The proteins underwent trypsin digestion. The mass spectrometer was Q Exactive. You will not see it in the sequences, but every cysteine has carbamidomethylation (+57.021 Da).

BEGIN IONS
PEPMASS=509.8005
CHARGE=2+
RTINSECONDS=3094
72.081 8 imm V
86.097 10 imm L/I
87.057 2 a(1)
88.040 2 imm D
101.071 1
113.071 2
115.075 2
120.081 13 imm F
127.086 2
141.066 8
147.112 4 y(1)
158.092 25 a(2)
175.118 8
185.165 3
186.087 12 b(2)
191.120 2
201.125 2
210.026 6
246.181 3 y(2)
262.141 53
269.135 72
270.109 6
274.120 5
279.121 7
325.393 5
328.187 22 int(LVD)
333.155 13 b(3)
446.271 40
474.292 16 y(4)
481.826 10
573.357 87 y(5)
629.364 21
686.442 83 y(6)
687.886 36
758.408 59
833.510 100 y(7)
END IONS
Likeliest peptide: NAFLVDLVK
Est. probability: 99%
Other contenders: none found
Chemical formula: C48H79N11O13 | Monoisotopic mass: 1017.5859 Da | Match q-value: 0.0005